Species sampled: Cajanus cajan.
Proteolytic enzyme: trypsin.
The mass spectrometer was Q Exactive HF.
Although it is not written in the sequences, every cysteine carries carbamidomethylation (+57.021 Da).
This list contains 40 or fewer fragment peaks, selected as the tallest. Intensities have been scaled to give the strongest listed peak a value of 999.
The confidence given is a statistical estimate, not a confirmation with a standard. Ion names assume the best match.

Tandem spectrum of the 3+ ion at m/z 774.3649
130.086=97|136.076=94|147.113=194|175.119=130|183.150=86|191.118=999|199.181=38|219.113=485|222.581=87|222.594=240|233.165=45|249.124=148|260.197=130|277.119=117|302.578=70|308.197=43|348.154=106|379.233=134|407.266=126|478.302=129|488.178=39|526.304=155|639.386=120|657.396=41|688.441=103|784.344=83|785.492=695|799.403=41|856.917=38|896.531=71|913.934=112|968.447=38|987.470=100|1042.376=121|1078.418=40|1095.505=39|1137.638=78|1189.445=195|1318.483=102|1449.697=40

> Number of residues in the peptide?
Residue count: 19.

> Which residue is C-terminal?
Lysine [K].

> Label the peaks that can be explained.
147.11: y1, 260.20: y2, 407.27: y3, 478.30: y4, 688.44: y6, 785.49: y7, 1137.64: y10, 799.40: y13²⁺, 856.92: y14²⁺, 913.93: y15²⁺, 987.47: y16²⁺, 219.11: b2, 348.15: b3, 130.09: y1-NH3, 896.53: y8-NH3, 191.12: a2, 249.12: internal-FE-CO, 277.12: internal-FE, 308.20: internal-PPI, 379.23: internal-PPIA, 526.30: internal-PPIAF, 639.39: internal-PPIAFI, 136.08: immonium Y

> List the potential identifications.
AFEFNDYCHSHQPPIAFIK
ID confidence: 99%
Other candidates: none close

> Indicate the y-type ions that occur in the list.
y1, y2, y3, y4, y6, y7, y10, y13, y14, y15 and y16.

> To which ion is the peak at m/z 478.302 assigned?
The signal at m/z 478.302 corresponds to y4, namely the last 4 residues (AFIK), charge 1+.

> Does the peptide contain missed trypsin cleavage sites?
None.

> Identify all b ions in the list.
b2 and b3.